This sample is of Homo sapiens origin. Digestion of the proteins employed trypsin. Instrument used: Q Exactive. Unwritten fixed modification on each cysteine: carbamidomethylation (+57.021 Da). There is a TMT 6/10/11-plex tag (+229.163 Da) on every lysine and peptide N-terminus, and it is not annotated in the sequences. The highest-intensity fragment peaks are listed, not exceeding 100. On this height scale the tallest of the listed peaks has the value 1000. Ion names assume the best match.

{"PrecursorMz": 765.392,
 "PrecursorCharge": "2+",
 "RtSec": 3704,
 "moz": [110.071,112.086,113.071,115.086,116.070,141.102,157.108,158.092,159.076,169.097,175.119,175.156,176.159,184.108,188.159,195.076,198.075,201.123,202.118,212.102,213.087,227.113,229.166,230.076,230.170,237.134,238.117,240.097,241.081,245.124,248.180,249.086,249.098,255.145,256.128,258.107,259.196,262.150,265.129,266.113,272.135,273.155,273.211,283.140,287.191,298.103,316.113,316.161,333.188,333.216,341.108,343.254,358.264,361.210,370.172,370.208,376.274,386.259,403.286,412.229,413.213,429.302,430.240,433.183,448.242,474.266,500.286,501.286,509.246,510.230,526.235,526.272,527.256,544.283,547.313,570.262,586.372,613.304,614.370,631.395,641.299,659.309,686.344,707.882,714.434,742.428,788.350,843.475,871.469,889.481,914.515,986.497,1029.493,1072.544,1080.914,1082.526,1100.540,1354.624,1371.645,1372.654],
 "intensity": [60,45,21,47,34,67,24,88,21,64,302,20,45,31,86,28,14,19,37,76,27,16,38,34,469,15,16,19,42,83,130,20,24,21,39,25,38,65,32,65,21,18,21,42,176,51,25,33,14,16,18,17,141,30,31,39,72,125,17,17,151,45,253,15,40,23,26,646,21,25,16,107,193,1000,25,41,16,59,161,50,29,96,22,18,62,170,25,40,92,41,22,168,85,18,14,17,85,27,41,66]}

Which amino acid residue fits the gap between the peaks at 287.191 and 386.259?
The gap equals 99.068 and corresponds to valine (V), which has a residue mass of 99.068.

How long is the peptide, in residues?
Length: 12 residues.

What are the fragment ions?
- 175.12: y1 +R
- 262.15: y2 +S
- 333.19: y3 +A
- 430.24: y4 +P
- 544.28: y5 +N
- 659.31: y6 +N[Deamidated]
- 788.35: y7 +E
- 1029.49: y9 +LQ
- 287.19: b1 +G
- 386.26: b2 +V
- 501.29: b3 +D
- 614.37: b4 +L
- 742.43: b5 +Q
- 871.47: b6 +E
- 986.50: b7 +N[Deamidated]
- 1100.54: b8 +N
- 157.11: y1-H2O
- 158.09: y1-NH3
- 245.12: y2-NH3
- 316.16: y3-NH3
- 412.23: y4-H2O
- 413.21: y4-NH3
- 526.27: y5-H2O
- 527.26: y5-NH3
- 641.30: y6-H2O
- 1082.53: b8-H2O
- 259.20: a1
- 358.26: a2
- 586.37: a4
- 714.43: a5
- 843.48: a6
- 1072.54: a8
- 141.10: internal PA-CO
- 159.08: internal AS
- 169.10: internal PA
- 184.11: internal NP-CO
- 212.10: internal NP
- 230.08: internal N[Deamidated]N
- 238.12: internal PAS-H2O
- 240.10: internal QE-H2O
- 256.13: internal PAS
- 258.11: internal QE
- 283.14: internal NPA
- 370.17: internal NPAS
- 112.09: immonium R-NH3
- 230.17: tag ion

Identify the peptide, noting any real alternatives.
GVDLQEN[Deamidated]NPASR
ID confidence: almost certain, 99%
Competing matches: -

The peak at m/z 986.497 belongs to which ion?
m/z 986.497: b7, the first 7 residues (GVDLQEN), charge 1+.

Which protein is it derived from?
Ras-related protein Rab-5C (RAB5C, P51148), residues 199 to 210.

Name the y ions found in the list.
y1, y2, y3, y4, y5, y6, y7 and y9.